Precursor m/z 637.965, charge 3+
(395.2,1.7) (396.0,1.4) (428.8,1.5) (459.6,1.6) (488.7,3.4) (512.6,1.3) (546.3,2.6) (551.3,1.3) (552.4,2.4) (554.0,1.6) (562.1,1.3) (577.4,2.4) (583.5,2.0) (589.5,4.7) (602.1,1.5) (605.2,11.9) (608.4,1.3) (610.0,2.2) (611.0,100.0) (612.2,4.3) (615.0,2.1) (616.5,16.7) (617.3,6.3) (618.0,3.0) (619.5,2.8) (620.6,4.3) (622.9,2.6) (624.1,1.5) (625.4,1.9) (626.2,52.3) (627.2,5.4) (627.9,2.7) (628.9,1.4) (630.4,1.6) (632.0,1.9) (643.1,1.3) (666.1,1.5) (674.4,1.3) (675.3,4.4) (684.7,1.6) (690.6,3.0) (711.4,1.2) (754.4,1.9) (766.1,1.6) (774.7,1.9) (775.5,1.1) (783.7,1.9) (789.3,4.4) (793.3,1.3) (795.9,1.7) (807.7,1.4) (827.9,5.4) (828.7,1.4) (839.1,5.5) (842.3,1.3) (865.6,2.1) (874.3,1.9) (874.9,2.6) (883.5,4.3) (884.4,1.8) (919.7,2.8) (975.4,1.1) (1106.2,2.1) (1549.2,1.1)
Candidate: QEM[Oxidation]KEM[Oxidation]QGENESLKAK
Est. probability: 99%
Other candidates: none in contention
Formula: C76H130N22O31S2
Intensity explained: 60%
Bond coverage: 6 of 15
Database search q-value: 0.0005
From protein: Alanine--tRNA ligase (alaS, A0A2T5IR94)
Taxon: Trichococcus patagoniensis
Neutral mass: 1910.873 Da
Stretches of unproven order: Q1-E2, M3-K4, M6-E9, S12-K16
Fragment annotation: 546.3 y5, 675.3 y6, 789.3 y7, 626.2 y11(2+), 690.6 y12(2+), 827.9 y14(2+), 619.5 b10(2+), 616.5 y11-H2O(2+), 1106.2 b9-NH3, 611.0 b10-NH3(2+)

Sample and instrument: Sample source (organism): Trichococcus patagoniensis. Recorded for this sample: strain: DSM 18806T; material: cells; treatment: growth at 30 °C; extract: French press lysate, in-gel tryptic digest; fraction: gel slice a. Protein cleavage by trypsin. The mass spectrometer used was LTQ Orbitrap, with CID as the fragmentation method. Low-resolution MS/MS; allow 0.5 m/z on fragment masses.